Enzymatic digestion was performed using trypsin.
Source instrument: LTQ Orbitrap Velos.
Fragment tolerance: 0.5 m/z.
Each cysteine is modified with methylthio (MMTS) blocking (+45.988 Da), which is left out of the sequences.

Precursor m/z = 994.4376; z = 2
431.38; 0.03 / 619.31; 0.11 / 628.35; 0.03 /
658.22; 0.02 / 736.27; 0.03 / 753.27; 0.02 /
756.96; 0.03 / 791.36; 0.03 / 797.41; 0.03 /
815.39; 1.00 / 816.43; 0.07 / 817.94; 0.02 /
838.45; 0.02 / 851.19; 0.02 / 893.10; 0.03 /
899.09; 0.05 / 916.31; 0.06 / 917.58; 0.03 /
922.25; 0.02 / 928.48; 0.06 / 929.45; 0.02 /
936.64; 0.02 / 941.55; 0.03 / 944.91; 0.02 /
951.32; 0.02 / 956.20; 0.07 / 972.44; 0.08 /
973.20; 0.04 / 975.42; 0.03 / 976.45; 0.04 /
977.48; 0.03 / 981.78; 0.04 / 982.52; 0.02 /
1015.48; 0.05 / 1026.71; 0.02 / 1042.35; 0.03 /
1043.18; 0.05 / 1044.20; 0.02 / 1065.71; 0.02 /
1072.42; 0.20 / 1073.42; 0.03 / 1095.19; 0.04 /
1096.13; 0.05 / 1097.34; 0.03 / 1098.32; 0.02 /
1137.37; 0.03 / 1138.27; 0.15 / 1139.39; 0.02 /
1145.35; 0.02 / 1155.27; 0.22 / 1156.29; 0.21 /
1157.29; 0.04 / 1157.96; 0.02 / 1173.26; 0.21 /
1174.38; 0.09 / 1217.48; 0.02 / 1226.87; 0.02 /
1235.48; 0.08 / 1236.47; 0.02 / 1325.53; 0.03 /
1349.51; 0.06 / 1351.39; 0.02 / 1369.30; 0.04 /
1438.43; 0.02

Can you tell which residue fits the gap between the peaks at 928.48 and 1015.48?
The distance between the peaks is 87.00, which fits the residue mass of serine (S), 87.03.

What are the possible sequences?
CYYYNYGSIPVSTAQGR
P(correct): 0.99
Next best: none found

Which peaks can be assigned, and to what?
619.31 = y6, 736.27 = b5-NH3, 756.96 = y14^2+, 797.41 = y8-H2O, 815.39 = y8, 816.43 = y8 13C, 838.45 = y15^2+, 899.09 = b6-NH3, 916.31 = b6, 928.48 = y9, 929.45 = y9 13C, 956.20 = b7-NH3, 1015.48 = y10, 1042.35 = b8-H2O, 1043.18 = b8-NH3, 1044.20 = b8-NH3 13C, 1072.42 = y11, 1073.42 = y11 13C, 1155.27 = b9-H2O, 1173.26 = b9, 1174.38 = b9 13C, 1235.48 = y12, 1236.47 = y12 13C, 1349.51 = y13, 1351.39 = b11-H2O, 1369.30 = b11

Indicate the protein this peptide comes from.
C-type lectin domain-containing protein (BEMITA_LOCUS2180, A0A9P0CCU5), residues 176 to 192.

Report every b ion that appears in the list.
b6, b9 and b11.